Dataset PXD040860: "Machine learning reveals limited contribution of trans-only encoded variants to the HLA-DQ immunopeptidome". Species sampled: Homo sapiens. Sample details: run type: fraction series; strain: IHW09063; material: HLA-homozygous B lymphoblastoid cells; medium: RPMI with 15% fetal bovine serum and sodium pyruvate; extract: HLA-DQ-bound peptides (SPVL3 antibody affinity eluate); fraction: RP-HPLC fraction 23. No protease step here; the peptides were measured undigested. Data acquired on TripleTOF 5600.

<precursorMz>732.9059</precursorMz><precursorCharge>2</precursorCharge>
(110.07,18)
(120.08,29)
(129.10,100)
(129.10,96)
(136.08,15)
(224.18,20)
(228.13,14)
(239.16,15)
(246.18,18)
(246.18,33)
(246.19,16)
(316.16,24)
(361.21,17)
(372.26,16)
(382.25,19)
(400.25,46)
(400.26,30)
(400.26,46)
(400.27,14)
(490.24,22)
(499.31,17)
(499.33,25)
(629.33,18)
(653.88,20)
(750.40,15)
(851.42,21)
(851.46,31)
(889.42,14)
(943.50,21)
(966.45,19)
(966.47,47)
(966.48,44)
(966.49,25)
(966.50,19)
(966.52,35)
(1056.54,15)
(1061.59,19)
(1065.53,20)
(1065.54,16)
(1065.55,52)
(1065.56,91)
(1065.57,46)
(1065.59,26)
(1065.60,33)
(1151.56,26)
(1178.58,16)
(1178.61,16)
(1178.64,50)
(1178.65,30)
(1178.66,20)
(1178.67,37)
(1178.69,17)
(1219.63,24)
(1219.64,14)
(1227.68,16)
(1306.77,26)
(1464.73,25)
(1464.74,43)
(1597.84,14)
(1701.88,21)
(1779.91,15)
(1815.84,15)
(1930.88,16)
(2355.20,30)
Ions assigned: 120.08 [imm F]; 129.10 [y1-H2O]; 246.18 [y2]; 316.16 [int VDT]; 361.21 [y3]; 372.26 [a4]; 382.25 [b4-H2O]; 400.26 [b4]; 490.24 [y4]; 499.33 [b5]; 653.88 [y11²⁺]; 750.40 [y6]; 851.46 [y7]; 966.48 [y8]; 1065.55 [y9]; 1178.64 [y10]; 1219.63 [b11]
Suggested sequence: SAKLVDTFLEDVK - 99%
PTMs: none
Monoisotopic mass: 1463.7872 Da
Bond coverage: 9 of 12
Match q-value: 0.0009
Measured neutral mass: 1463.797 Da
Residues whose order the peaks leave open: S1-A2, F8-L9, V12-K13